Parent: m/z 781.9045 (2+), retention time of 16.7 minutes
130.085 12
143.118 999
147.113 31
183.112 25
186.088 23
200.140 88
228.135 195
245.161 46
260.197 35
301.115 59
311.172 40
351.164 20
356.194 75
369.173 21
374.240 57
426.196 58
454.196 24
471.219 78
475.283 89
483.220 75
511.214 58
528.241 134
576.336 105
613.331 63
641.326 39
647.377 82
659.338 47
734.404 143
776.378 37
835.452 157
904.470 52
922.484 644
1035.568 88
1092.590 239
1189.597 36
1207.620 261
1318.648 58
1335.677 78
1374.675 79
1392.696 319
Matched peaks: y1 +K 147.113, y2 +L 260.197, y3 +N 374.240, y4 +T 475.283, y5 +T 576.336, y6 +A 647.377, y7 +S 734.404, y8 +T 835.452, y9 +S 922.484, y10 +I 1035.568, y11 +G 1092.590, y12 +D 1207.620, y13 +Q 1335.677, y14 +G 1392.696, b2 +[Carbamidomethyl]-IG 228.135, b3 +Q 356.194, b4 +D 471.219, b5 +G 528.241, b6 +I 641.326, y1-NH3 130.085, y9-H2O 904.470, y12-H2O 1189.597, y13-NH3 1318.648, y13-H2O^2 659.338, y14-H2O 1374.675, b4-NH3 454.196, b5-NH3 511.214, a1 143.118, a2 200.140, a6 613.331, int GQ 186.088, int GQD 301.115
Proposed peptide: [Carbamidomethyl]-IGQDGISTSATTNLK
Estimated confidence: 65%

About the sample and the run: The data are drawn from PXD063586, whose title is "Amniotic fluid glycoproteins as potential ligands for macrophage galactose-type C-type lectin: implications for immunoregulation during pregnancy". The origin of the sample is Homo sapiens. Sample conditions: material: amniotic fluid. Digestion: trypsin. Data acquired on Orbitrap Exploris 480.